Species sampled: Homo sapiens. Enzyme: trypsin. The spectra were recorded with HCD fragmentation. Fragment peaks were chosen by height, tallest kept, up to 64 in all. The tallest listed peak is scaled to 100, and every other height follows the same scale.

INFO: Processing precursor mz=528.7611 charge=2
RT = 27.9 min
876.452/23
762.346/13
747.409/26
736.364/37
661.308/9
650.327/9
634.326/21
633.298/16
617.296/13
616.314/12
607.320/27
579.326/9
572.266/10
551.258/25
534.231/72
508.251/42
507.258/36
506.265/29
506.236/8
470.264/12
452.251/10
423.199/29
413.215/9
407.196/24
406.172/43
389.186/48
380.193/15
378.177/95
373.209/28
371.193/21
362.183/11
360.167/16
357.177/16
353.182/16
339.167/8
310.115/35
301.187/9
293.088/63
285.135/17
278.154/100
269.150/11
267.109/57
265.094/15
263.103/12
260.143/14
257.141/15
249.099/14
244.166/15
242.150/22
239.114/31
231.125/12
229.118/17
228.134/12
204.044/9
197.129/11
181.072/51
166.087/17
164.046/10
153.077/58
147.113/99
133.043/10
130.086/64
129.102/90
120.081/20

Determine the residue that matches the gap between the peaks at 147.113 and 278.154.
Here the gap is 131.041, a match for methionine (M) with its residue mass of 131.040.

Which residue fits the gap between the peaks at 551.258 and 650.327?
Gap: 99.069 | Match: valine (V) | Residue mass: 99.068

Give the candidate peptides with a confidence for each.
(+43.01)-HELQVEMK
Match probability: 0.99

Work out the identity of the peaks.
278.154 y2; 147.113 y1; 129.102 y1-H2O; 534.231 b4-NH3; 130.086 y1-NH3; 153.077 a1; 181.072 b1; 389.186 y3-H2O; 310.115 b2; 506.265 y4; 423.199 b3; 747.409 y6; 551.258 b4; 407.196 y3; 876.452 y7; 242.150 int(LQ); 371.193 int(ELQ); 634.326 y5; 229.118 int(VE); 357.177 int(QVE); 633.298 b5-NH3; 353.182 int(ELQ-H2O); 260.143 y2-H2O; 762.346 b6-NH3; 617.296 y5-NH3; 616.314 y5-H2O; 470.264 int(ELQV); 228.134 int(QV); 650.327 b5; 339.167 int(QVE-H2O)

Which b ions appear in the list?
b1, b2, b3, b4 and b5.

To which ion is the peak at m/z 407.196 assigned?
The peak at m/z 407.196 belongs to y3, i.e. the last 3 residues (EMK), charge 1+.